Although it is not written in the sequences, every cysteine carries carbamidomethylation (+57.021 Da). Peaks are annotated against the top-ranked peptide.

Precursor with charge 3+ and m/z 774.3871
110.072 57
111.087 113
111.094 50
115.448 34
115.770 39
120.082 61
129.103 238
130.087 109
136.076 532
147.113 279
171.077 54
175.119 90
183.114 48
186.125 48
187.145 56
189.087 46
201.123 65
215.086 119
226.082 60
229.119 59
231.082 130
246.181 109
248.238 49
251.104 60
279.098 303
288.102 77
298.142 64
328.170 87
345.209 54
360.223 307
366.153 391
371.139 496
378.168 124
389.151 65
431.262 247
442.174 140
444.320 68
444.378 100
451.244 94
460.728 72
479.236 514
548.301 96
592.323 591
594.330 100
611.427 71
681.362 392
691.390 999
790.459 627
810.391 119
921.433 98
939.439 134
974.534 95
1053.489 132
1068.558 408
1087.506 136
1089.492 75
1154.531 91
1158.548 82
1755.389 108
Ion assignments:
* 147.113 = y1
* 246.181 = y2
* 360.223 = y3
* 431.262 = y4
* 594.330 = y5
* 681.362 = y6
* 810.391 = y7
* 1053.489 = y9
* 1154.531 = y10
* 366.153 = b4
* 479.236 = b5
* 592.323 = b6
* 691.390 = b7
* 790.459 = b8
* 1068.558 = b10
* 129.103 = y1-H2O
* 130.087 = y1-NH3
* 921.433 = y8-NH3
* 460.728 = y8-H2O²⁺
* 451.244 = a5
* 183.114 = internal VT-H2O
* 201.123 = internal VT
* 251.104 = internal SY
* 279.098 = internal YD
* 378.168 = internal VYD
* 110.072 = imm. H
* 136.076 = imm. Y
Possible peptides:
- (carb)-GAHGIIVVYDVTDQESYANVK (secure)
Mods: carbamylation on the N-terminus
Elemental formula: C102H157N27O35
Mass error: +2.6 ppm
Share of listed intensity explained: 71%
Bond coverage: 15 of 20
Protein match: Ras-related protein Rab-1B (RAB1B, Q9H0U4)
Location: 80-100
Observed mass: 2320.139 Da
Residues the ladder does not order: G1-G4, Y9-D10, D13-Q14

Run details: The sample was obtained from Homo sapiens. enzyme=trypsin. Note that fragmentation was by HCD.